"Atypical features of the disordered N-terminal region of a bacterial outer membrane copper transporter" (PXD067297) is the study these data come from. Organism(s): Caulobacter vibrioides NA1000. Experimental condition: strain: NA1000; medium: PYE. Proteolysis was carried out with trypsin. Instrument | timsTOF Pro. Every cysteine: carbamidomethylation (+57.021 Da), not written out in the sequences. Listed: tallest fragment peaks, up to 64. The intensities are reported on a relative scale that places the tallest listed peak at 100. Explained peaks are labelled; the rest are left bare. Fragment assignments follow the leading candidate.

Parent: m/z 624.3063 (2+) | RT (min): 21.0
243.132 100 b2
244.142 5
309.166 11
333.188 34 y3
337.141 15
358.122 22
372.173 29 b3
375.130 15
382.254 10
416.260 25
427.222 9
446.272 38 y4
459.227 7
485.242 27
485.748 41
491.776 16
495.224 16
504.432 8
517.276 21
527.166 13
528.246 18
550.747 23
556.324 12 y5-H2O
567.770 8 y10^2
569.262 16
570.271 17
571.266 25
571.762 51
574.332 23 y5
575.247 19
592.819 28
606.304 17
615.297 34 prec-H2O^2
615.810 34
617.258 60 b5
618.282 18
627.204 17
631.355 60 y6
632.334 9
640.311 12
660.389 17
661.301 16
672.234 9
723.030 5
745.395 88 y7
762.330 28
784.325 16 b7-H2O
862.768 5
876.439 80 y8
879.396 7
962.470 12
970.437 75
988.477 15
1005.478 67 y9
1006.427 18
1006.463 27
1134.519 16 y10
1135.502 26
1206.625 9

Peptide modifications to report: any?
No, nothing to report.

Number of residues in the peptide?
The peptide has 11 residues.

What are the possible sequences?
LEEMNGQISAR
How sure: very high

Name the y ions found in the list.
y3, y4, y5, y6, y7, y8, y9 and y10.

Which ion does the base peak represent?
The peak at m/z 243.132 is the ion b2, which here means the first 2 residues (LE), charge 1+.

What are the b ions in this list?
b2, b3 and b5.